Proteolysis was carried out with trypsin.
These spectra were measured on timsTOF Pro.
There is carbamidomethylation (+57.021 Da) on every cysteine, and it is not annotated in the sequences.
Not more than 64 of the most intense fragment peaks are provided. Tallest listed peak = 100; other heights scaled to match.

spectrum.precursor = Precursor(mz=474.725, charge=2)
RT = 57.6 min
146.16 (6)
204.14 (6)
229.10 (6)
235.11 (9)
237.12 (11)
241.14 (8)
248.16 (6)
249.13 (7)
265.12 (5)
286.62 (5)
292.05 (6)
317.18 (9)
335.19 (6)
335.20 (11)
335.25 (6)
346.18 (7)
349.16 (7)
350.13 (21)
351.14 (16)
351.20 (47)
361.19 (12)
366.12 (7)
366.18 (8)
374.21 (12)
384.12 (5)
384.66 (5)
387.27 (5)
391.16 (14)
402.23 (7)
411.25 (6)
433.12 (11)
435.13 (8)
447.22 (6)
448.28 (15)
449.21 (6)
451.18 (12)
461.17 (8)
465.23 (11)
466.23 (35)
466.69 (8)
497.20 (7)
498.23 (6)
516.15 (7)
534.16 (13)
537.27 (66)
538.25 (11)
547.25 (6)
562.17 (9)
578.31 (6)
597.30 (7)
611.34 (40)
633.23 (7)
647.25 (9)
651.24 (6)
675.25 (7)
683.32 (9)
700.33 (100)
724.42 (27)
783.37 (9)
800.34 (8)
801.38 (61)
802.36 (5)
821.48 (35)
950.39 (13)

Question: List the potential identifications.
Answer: FTYADFGK
Reliability: 99%

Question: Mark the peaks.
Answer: 204.14 y2, 249.13 b2, 351.20 y3, 391.16 internal ADFG, 449.21 y4-NH3, 451.18 internal TYAD, 466.23 y4, 497.20 internal YADF, 537.27 y5, 700.33 y6, 783.37 y7-H2O, 801.38 y7, 802.36 b7

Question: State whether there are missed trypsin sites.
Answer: It has none.

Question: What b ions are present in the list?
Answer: b2 and b7.

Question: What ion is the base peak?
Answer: For m/z 700.33, the assignment is y6: the last 6 residues (YADFGK), charge 1+.